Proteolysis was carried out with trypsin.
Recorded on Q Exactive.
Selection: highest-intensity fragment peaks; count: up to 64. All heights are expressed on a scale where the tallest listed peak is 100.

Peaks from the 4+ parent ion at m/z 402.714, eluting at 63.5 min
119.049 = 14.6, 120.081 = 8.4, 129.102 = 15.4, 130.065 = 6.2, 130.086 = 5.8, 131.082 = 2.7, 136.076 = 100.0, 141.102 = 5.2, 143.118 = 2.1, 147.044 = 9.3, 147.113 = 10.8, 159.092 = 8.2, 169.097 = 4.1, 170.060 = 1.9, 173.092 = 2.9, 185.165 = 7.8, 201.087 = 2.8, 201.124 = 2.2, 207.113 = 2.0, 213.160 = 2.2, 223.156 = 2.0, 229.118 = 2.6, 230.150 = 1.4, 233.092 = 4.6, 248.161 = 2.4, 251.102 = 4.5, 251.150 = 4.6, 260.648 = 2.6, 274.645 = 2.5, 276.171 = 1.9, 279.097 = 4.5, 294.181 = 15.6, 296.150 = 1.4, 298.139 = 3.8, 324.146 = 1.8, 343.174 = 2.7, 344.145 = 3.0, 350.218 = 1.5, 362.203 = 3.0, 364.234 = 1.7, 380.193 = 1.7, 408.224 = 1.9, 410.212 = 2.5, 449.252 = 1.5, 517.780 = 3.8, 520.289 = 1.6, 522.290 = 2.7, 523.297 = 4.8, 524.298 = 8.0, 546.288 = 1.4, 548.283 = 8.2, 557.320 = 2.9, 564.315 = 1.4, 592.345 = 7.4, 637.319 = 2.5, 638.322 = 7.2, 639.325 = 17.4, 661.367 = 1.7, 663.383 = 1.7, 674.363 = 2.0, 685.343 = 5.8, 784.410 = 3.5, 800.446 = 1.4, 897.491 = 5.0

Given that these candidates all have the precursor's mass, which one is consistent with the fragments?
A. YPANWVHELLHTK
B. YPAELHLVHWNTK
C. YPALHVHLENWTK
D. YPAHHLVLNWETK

It's B: YPAELHLVHWNTK. b and y ions that find a matching peak: 3 for A, 13 for B, 5 for C and 3 for D.

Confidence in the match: confident
Assigned peaks: Y immonium (136.08) | y1-H2O (129.10) | y1 (147.11) | y4 (548.28) | W immonium (159.09) | internal LV-CO (185.17) | y5 (685.34) | y1-NH3 (130.09) | internal PA-CO (141.10) | y7 (897.49) | internal LH (251.15) | internal PA (169.10) | internal PAE (298.14) | y8^2 (517.78) | y6 (784.41) | y3 (362.20) | y3-NH3^2 (173.09) | internal AE (201.09) | y5^2 (343.17) | y5^3 (229.12) | y4^2 (274.65) | y2 (248.16) | internal LV (213.16) | internal LH-CO (223.16) | y11^2 (674.36) | internal HW (324.15) | internal ELH (380.19) | internal LHL (364.23) | internal PAELHL (661.37) | y7^2 (449.25) | internal HLV (350.22) | y2-H2O (230.15) | internal HW-CO (296.15)